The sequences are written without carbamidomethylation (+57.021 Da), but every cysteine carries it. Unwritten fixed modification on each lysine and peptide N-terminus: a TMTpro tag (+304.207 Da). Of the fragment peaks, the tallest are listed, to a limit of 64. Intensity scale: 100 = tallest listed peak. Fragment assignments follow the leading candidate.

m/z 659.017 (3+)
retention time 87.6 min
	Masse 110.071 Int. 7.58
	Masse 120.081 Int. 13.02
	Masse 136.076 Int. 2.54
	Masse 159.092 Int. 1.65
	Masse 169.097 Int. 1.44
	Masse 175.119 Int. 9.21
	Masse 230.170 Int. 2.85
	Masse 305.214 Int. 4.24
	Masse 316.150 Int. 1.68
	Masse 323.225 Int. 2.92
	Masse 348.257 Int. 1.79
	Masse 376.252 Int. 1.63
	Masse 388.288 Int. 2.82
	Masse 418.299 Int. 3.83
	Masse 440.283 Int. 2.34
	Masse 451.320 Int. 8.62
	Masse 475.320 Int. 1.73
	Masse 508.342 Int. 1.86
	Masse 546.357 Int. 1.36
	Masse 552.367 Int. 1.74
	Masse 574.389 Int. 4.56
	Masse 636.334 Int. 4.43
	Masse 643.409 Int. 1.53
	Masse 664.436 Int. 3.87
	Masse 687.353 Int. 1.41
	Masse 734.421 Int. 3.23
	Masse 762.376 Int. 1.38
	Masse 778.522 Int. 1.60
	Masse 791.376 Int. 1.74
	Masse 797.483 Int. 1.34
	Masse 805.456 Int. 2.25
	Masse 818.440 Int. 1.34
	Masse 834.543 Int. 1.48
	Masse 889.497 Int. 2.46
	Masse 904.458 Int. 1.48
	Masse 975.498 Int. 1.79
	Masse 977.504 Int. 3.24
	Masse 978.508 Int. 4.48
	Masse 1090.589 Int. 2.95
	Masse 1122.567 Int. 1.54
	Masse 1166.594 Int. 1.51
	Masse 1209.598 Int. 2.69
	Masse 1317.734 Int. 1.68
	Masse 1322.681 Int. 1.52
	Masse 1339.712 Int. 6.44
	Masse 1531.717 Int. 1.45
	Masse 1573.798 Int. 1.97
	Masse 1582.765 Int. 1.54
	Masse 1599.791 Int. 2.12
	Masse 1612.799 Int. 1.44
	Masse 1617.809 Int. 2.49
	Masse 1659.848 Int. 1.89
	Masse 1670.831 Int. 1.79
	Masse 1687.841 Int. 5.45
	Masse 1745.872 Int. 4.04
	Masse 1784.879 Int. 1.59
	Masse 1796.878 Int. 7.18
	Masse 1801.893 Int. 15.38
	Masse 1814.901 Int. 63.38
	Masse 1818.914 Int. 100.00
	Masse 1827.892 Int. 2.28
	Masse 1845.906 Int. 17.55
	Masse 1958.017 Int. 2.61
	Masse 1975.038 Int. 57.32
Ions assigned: none made
First choice: none found

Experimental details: The sample originates from Rattus norvegicus. The sample: material: hippocampus; time: young adult (8 weeks old at start); tmt mix: ethanol gavage and water gavage rats; fraction: 14. Protein digestion was performed with trypsin. Run on Q Exactive HF.